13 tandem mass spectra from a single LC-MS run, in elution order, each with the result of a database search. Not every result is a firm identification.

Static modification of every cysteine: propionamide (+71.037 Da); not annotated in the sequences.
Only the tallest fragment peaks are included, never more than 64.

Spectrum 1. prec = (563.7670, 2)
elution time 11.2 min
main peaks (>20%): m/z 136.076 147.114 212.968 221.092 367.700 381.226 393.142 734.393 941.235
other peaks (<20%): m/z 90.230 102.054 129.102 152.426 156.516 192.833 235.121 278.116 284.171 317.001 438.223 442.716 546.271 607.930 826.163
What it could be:
1. YGGDPQQPHK: secure
Modifications: none
Molecular formula: C49H71N15O16
Matched intensity: 67%
Neutral mass: 1125.519 Da
Identified fragments: {"147.11": "y1", "284.17": "y2", "381.23": "y3", "734.39": "y6", "367.70": "y6 2+", "221.09": "b2", "278.12": "b3", "393.14": "b4", "129.10": "y1-H2O", "235.12": "int PH", "136.08": "immonium Y"}

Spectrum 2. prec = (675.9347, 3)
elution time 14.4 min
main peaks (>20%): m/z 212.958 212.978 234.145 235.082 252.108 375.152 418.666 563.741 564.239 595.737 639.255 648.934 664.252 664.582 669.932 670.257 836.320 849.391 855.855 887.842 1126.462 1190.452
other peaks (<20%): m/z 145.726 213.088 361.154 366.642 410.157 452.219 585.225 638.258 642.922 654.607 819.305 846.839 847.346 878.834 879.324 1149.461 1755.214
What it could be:
1. NHGESSHSPDM(+15.99)SYEAM(+15.99)SK: probable
Modifications: oxidation on M11 and oxidation on M16
Molecular formula: C80H120N24O34S2
Matched intensity: 64%
Neutral mass: 2024.782 Da
Identified fragments: {"234.15": "y2", "452.22": "y4", "1190.45": "y10", "595.74": "y10 2+", "639.26": "y11 2+", "887.84": "y16 2+", "252.11": "b2", "375.15": "b7 2+", "836.32": "b8", "418.67": "b8 2+", "564.24": "y5-NH3", "1126.46": "y10-CH4SO", "563.74": "y10-CH4SO 2+", "878.83": "y16-H2O 2+", "879.32": "y16-NH3 2+", "235.08": "b2-NH3", "366.64": "b7-NH3 2+", "819.31": "b8-NH3", "410.16": "b8-NH3 2+", "669.93": "precursor-H2O 3+", "670.26": "precursor-NH3 3+", "213.09": "int PD"}

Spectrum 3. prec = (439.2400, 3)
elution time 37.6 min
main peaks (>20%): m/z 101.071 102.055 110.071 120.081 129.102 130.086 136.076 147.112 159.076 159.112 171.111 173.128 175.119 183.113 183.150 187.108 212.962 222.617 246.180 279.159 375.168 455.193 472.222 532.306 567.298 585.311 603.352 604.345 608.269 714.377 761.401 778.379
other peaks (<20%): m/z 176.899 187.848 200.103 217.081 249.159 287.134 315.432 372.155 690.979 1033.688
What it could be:
1. QM(+15.99)VPLQASAQVK: secure
Modifications: oxidation on M2
Molecular formula: C56H98N16O18S
Matched intensity: 53%
Neutral mass: 1314.698 Da
Identified fragments: {"147.11": "y1", "246.18": "y2", "532.31": "y5", "603.35": "y6", "375.17": "b3", "472.22": "b4", "585.31": "b5", "129.10": "y1-H2O", "130.09": "y1-NH3", "714.38": "y7-NH3", "455.19": "b4-NH3", "567.30": "b5-H2O", "101.07": "a1", "159.08": "int AS", "200.10": "int QA", "287.13": "int QAS"}

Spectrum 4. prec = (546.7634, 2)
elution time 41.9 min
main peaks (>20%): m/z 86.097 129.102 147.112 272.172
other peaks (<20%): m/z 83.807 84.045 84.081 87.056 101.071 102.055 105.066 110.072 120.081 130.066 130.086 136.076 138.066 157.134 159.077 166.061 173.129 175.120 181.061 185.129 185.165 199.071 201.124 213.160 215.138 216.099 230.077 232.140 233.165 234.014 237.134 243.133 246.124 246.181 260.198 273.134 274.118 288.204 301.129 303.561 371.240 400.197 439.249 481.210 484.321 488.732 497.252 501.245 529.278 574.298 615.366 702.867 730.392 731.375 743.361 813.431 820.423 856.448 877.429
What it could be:
1. SQM(+15.99)DMLVPR: secure
Modifications: oxidation on M3
Molecular formula: C44H77N13O15S2
Matched intensity: 35%
Neutral mass: 1091.512 Da
Identified fragments: {"175.12": "y1", "272.17": "y2", "371.24": "y3", "484.32": "y4", "615.37": "y5", "730.39": "y6", "877.43": "y7", "216.10": "b2", "813.43": "y7-CH4SO", "199.07": "b2-NH3", "84.05": "immonium Q-NH3", "86.10": "immonium L/I", "101.07": "immonium Q"}

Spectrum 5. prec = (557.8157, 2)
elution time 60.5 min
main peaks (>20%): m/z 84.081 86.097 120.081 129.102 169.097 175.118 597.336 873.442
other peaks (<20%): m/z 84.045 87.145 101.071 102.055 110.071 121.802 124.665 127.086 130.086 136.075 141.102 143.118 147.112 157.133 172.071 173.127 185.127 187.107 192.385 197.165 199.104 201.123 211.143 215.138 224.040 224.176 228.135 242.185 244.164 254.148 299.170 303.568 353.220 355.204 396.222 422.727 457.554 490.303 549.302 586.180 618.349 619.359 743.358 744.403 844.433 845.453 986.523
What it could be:
1. KIEFPLPDR: probable
Modifications: none
Molecular formula: C52H83N13O14
Matched intensity: 49%
Neutral mass: 1113.617 Da
Identified fragments: {"175.12": "y1", "597.34": "y5", "299.17": "y5 2+", "744.40": "y6", "873.44": "y7", "986.52": "y8", "242.19": "b2", "224.18": "b2-H2O", "353.22": "b3-H2O", "549.30": "precursor-NH3 2+", "84.05": "immonium E-H2O", "84.08": "immonium K-NH3", "86.10": "immonium L/I", "102.06": "immonium E", "120.08": "immonium F"}

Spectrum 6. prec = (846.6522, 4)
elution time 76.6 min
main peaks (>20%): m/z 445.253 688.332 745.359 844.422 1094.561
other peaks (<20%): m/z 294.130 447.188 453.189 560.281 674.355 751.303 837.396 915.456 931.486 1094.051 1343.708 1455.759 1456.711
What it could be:
1. CFSIDNPGYEPEVVAVHPGGETVAVGGADGNVR: probable
Modifications: only the fixed ones
Molecular formula: C146H223N41O50S
Matched intensity: 78%
Neutral mass: 3382.580 Da
Identified fragments: {"445.25": "y4", "560.28": "y5", "688.33": "y7", "745.36": "y8", "844.42": "y9", "915.46": "y10", "931.49": "y20 2+", "1094.05": "y23 2+", "751.30": "b6", "294.13": "a2", "447.19": "int PGYE", "1094.56": "y23 2+ isotope"}

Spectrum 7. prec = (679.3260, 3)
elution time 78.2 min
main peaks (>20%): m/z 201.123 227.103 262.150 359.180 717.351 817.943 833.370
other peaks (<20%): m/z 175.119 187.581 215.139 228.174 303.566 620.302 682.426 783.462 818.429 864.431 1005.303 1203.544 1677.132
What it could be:
1. DM(+15.99)NLTLEPEIFPAATDSR: probable
Modifications: oxidation on M2
Molecular formula: C87H138N22O32S
Matched intensity: 62%
Neutral mass: 2034.956 Da
Identified fragments: {"175.12": "y1", "262.15": "y2", "620.30": "y6", "717.35": "y7", "359.18": "y7 2+", "864.43": "y8", "833.37": "b7", "215.14": "int LT", "227.10": "int EP"}

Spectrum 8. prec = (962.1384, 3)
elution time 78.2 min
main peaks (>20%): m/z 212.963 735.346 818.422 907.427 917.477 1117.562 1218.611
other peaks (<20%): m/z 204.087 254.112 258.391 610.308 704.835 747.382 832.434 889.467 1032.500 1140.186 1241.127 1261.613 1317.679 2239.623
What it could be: no peptide assigned
Neutral mass: 2883.393 Da

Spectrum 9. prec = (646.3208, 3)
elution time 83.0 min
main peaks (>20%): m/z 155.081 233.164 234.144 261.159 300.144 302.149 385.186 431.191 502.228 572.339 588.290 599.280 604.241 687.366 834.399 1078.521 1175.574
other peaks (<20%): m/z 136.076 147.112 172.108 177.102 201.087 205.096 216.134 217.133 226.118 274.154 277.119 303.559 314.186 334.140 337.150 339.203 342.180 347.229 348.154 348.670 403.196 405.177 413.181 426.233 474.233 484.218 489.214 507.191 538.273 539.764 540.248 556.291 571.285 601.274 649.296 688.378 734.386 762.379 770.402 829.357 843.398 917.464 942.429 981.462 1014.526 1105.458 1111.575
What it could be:
1. FLPGFEAPPFM(+15.99)DPQLSK: secure
Modifications: oxidation on M11
Molecular formula: C92H133N19O25S
Matched intensity: 80%
Neutral mass: 1935.941 Da
Identified fragments: {"147.11": "y1", "234.14": "y2", "347.23": "y3", "572.34": "y5", "687.37": "y6", "834.40": "y7", "981.46": "y8", "1078.52": "y9", "539.76": "y9 2+", "1175.57": "y10", "588.29": "y10 2+", "261.16": "b2", "762.38": "b7", "216.13": "y2-H2O", "770.40": "y7-CH4SO", "917.46": "y8-CH4SO", "1014.53": "y9-CH4SO", "1111.58": "y10-CH4SO", "556.29": "y10-CH4SO 2+", "233.16": "a2", "734.39": "a7", "155.08": "int PG", "177.10": "int GF-CO", "201.09": "int EA", "205.10": "int GF", "226.12": "int PQ", "277.12": "int FE", "302.15": "int PGF", "334.14": "int GFE", "339.20": "int PQL", "342.18": "int PPF", "348.15": "int FEA", "405.18": "int GFEA", "426.23": "int PQLS", "431.19": "int PGFE", "489.21": "int PPFM(+15.99)", "502.23": "int PGFEA", "507.19": "int PFM(+15.99)D", "599.28": "int PGFEAP", "604.24": "int PPFM(+15.99)D"}

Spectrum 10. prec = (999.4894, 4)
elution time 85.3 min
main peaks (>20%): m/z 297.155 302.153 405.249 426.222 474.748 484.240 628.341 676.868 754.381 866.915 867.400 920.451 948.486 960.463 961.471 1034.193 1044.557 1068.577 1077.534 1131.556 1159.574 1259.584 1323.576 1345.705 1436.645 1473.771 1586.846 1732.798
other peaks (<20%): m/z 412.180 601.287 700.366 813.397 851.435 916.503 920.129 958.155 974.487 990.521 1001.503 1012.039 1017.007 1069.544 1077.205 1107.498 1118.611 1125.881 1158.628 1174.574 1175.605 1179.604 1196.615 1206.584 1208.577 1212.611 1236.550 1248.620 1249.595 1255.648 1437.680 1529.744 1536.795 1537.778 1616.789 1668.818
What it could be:
1. VMAVDALVTSHPLTTPADEVNTPAQISEM(+15.99)FDTISYSK: favoured
2. VMAVDALVTSHPLTTPANEVNTPAQISEM(+15.99)FDTISYSK isolated at M+1: outside chance
Neutral mass: 3993.928 Da
Identified fragments, taking the likeliest candidate: {"484.24": "y4", "813.40": "y7", "960.46": "y8", "1107.50": "y9", "1236.55": "y10", "1323.58": "y11", "1436.65": "y12", "1732.80": "y15", "866.92": "y15 2+", "302.15": "b3", "700.37": "b7", "1536.80": "b15", "297.16": "int PAQ"}

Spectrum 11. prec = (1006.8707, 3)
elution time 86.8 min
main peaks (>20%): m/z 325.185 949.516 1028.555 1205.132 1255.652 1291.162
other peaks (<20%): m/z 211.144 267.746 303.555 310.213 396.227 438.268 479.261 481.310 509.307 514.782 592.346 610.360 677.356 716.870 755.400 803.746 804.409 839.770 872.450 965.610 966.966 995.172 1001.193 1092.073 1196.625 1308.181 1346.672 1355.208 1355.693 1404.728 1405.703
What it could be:
1. LPVQATPEGLDAAFVGVPLDIGTSNRPGAR: probable
Modifications: none
Molecular formula: C133H216N38O42
Matched intensity: 77%
Neutral mass: 3017.590 Da
Identified fragments: {"1028.56": "y10", "514.78": "y10 2+", "677.36": "y13 2+", "755.40": "y15 2+", "949.52": "y19 2+", "1092.07": "y22 2+", "1205.13": "y24 2+", "1255.65": "y25 2+", "1291.16": "y26 2+", "1355.21": "y27 2+", "1404.73": "y28 2+", "211.14": "b2", "310.21": "b3", "438.27": "b4", "509.31": "b5", "610.36": "b6", "1196.63": "y24-NH3 2+", "1346.67": "y27-NH3 2+", "592.35": "b6-H2O", "481.31": "a5", "1001.19": "precursor-NH3 3+", "325.19": "int PVQ"}

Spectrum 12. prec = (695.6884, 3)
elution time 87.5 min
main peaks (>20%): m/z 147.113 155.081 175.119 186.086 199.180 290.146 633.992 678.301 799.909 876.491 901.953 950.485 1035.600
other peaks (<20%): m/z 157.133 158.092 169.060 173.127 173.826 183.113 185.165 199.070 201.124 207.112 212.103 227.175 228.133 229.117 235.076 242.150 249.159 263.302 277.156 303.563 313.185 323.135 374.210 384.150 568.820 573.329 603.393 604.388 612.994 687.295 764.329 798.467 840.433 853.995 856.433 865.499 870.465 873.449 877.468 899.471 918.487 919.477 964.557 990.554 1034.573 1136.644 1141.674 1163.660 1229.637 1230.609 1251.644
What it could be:
1. ANPGFSM(+15.99)LDFLSERPFLK: probable
Modifications: oxidation on M7
Molecular formula: C96H145N23O27S
Matched intensity: 29%
Neutral mass: 2084.043 Da
Identified fragments: {"147.11": "y1", "876.49": "y7", "1136.64": "y9", "568.82": "y9 2+", "799.91": "y13 2+", "873.45": "y14 2+", "901.95": "y15 2+", "950.49": "y16 2+", "633.99": "y16 3+", "186.09": "b2", "918.49": "y16-CH4SO 2+", "169.06": "b2-NH3", "323.14": "b4-NH3", "158.09": "a2"}

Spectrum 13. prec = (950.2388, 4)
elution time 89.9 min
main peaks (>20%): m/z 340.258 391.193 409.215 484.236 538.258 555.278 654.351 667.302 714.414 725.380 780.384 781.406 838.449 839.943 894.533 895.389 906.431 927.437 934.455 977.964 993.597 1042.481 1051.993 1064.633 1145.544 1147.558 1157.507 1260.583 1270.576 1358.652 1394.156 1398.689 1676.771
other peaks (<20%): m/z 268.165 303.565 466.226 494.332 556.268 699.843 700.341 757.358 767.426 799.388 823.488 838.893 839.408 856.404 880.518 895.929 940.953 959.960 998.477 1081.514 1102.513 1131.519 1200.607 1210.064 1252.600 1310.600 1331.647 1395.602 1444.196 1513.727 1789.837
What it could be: unassigned
Neutral mass: 3796.926 Da

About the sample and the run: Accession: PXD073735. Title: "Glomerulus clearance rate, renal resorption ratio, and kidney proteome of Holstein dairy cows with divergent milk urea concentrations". The sample analysed here came from Bos taurus. The sample: strain: German Holstein; material: kidney cortex and medulla; medium: total mixed ration, 15% crude protein. Digestion protease: trypsin. Measured on Q Exactive HF.